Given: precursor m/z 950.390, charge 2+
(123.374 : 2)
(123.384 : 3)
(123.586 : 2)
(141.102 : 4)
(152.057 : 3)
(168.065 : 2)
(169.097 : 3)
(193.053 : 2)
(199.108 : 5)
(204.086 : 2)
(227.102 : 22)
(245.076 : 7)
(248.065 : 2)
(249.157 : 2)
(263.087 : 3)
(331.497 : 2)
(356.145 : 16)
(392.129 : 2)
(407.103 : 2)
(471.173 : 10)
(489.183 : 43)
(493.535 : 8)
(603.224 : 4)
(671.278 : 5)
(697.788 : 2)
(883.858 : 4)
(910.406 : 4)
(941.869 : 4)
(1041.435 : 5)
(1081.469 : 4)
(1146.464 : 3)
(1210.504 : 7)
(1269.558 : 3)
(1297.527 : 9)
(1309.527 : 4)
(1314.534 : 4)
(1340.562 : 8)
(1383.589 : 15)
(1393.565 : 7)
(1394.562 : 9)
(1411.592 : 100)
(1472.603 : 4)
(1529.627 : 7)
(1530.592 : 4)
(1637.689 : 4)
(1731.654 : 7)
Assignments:
y2 263.09
y3 392.13
y4 489.18
y5 603.22
y10 1146.46
y11 1309.53
y12 1472.60
y13 1529.63
y15 1731.65
b2 169.10
b8 910.41
b10 1081.47
b11 1210.50
b12 1297.53
b13 1411.59
b15 1637.69
b16 2+ 883.86
y2-H2O 245.08
y4-H2O 471.17
b13-H2O 1393.57
b13-NH3 1394.56
b13-NH3 2+ 697.79
a2 141.10
a13 1383.59
precursor-NH3 2+ 941.87
PE-CO internal 199.11
PE internal 227.10
PEE internal 356.15
Candidate: APSDGYYRGNESNPEED, 0.99
Matched intensity: 84%
Cleavages seen: 13 of 16
Precursor neutral mass: 1898.765 Da
Order taken from the database: A1-P2, S3-D4, G9-N10

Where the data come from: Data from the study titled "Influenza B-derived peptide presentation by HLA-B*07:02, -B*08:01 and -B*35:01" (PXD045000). The sample analysed here came from Homo sapiens. Recorded for this sample: strain: C1R.B*35:01; material: B-lymphoblastoid cells; genotype: transfected with HLA-B*35:01; treatment: uninfected; extract: HLA class I peptides immunopurified with W6/32 antibody; fraction: pool 7. Digestion enzyme: none used. Source instrument: Q Exactive.